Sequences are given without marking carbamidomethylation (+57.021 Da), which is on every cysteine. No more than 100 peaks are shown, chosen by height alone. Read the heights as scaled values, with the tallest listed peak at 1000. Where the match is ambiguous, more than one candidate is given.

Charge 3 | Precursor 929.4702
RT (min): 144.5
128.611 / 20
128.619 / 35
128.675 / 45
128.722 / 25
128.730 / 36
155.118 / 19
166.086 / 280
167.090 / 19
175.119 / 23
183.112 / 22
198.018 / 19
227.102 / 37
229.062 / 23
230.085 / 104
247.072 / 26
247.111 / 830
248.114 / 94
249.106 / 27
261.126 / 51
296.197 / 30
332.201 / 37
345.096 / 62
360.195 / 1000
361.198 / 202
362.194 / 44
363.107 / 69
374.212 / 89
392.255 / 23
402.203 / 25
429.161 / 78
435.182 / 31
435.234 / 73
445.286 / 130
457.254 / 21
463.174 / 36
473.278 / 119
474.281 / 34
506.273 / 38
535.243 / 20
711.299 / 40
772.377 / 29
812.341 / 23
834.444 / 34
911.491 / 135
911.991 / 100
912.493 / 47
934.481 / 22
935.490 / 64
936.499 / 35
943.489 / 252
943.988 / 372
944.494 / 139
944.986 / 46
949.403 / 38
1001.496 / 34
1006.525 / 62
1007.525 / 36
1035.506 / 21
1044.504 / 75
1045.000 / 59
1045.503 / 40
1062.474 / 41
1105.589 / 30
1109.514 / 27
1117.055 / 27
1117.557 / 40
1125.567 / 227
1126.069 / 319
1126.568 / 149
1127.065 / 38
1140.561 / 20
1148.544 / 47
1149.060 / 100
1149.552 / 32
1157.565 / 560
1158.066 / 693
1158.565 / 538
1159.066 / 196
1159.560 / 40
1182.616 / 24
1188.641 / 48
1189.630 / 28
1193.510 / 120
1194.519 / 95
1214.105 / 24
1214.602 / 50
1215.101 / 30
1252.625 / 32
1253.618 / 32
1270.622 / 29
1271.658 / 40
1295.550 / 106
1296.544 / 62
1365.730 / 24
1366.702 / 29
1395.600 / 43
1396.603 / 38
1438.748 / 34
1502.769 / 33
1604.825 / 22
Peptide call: VM(ox)LLPESDPNATHIM(ox)VATGTGIAPYR, 99%
Calculated monoisotopic mass: 2785.3779 Da
Mass error: +3.9 ppm
Share of listed intensity explained: 68%
Bonds covered: 15 of 25
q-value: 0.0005
From protein: Ferredoxin--NADP reductase, chloroplastic (LOC112286667, A9SX66)
Protein positions: 218-243
Protein's organism: Physcomitrium patens
Neutral mass: 2785.389 Da
Stretches of unproven order: V1-M2, P5-E6, S7-D8, P9-T12, G19-I22, P24-Y25
Peaks accounted for: y1 +R = 175.119, y3 +PY = 435.234, y4 +A = 506.273, y8 = 834.444, y9 +T = 935.490, y10 +A = 1006.525, y11 +V = 1105.589, y12 +M(ox) = 1252.625, y13 +I = 1365.730, y14 +H = 1502.769, y18++ = 943.489, y20++ +SD = 1044.504, y22++ +PE = 1157.565, y23++ +L = 1214.105, y24++ +L = 1270.622, b2 +VM(ox) = 247.111, b3 +L = 360.195, b4 +L = 473.278, y12-CH4SO = 1188.641, y18-H2O++ = 934.481, y20-H2O++ = 1035.506, y22-H2O++ = 1148.544, y22-NH3++ = 1149.060, b2-CH4SO = 183.112, b3-CH4SO = 296.197, a3 = 332.201, a4 = 445.286, internal PE = 227.102, internal M(ox)L = 261.126, internal M(ox)LL = 374.212, internal PESD = 429.161, b2 isotope = 248.114, b3 isotope = 361.198, b4 isotope = 474.281, y9 isotope = 936.499, y18++ isotope = 943.988, y18++ 2nd isotope = 944.494, y10 isotope = 1007.525, y20++ isotope = 1045.000, y20++ 2nd isotope = 1045.503, y22-NH3++ isotope = 1149.552, y22++ isotope = 1158.066, y22++ 2nd isotope = 1158.565, y22++ 3rd isotope = 1159.066, y23++ isotope = 1214.602, y23++ 2nd isotope = 1215.101, y12 isotope = 1253.618

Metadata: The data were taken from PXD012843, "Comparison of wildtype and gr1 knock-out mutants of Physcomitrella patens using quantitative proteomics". Taxon: Physcomitrium patens. Conditions of this sample: material: protonema; treatment: high light; time: 1 h; mixed genotypes: wild type background (plastid roGFP2 sensor line) and gr1 knockout. Digested with trypsin. The peptide ions were fragmented by HCD; the mass spectrometer was Q Exactive.